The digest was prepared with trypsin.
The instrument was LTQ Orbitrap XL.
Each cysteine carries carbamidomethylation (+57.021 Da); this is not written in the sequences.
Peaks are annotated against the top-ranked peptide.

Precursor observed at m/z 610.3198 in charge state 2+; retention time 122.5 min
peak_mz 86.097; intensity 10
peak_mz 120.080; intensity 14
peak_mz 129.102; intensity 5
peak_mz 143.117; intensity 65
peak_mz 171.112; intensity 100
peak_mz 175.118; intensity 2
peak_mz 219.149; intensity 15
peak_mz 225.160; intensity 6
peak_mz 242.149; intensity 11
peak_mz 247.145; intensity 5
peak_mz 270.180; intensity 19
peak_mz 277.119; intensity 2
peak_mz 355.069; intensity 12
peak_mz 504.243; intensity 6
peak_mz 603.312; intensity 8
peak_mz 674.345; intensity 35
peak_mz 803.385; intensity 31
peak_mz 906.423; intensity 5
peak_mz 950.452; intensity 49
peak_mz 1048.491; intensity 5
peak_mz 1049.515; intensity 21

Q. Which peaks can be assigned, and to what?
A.
504.243: y5
674.345: y7 +GL
803.385: y8 +E
950.452: y9 +F
1049.515: y10 +V
171.112: b2 +VA
270.180: b3 +V
603.312: b6 +FEG
129.102: y1-H2O
143.117: a2
219.149: internal-VF-CO
247.145: internal-VF
277.119: internal-FE
86.097: imm(L/I)
120.080: imm(F)

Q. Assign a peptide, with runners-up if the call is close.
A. VAVFEGLNAGDK
Confidence in the match: very high
Lower-ranked matches: none